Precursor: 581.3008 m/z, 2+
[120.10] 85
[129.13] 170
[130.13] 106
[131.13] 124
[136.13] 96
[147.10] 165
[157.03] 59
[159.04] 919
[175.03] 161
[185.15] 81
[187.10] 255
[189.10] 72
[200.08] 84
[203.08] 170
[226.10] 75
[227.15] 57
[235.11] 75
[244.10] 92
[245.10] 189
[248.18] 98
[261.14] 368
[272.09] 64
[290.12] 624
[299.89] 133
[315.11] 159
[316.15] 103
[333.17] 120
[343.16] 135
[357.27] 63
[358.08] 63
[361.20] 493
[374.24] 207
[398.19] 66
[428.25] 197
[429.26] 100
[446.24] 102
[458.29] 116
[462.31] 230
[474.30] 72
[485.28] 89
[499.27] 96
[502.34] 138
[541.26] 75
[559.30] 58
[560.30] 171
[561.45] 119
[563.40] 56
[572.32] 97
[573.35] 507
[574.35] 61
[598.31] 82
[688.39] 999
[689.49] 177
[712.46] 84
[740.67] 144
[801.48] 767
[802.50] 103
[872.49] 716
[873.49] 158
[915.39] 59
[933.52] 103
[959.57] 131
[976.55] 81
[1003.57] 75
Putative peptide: TGMAIDAQINK (99%)
Mass error: +0.9 ppm | Matched intensity: 65% | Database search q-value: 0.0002 | Observed mass: 1160.587 Da | Order taken from the database: T1-G2
Fragment annotation:
y6: 688.39
b2: 159.04
y7: 801.48
y8: 872.49
b3: 290.12
y5: 573.35
b4: 361.20
y2: 261.14
y3: 374.24
y6 isotope: 689.49
y1-H2O: 129.13
y1: 147.10
y8 isotope: 873.49
y4: 502.34
b4-H2O: 343.16
a2: 131.13
a4: 333.17
y7 isotope: 802.50
a5: 446.24
parent-H2O 2+: 572.32
y2-NH3: 244.10
y4-NH3: 485.28
y9: 1003.57
b5: 474.30
b3-H2O: 272.09
y3-NH3: 357.27
y5 isotope: 574.35

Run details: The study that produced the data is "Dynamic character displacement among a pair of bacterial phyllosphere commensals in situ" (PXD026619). Organisms in this study: Rhizobium sp. Leaf68 and Sphingomonas sp. Leaf257. Proteolysis was carried out with trypsin. MS instrument: Orbitrap Fusion | fragmentation: HCD. Low-resolution MS/MS; allow 0.5 m/z on fragment masses.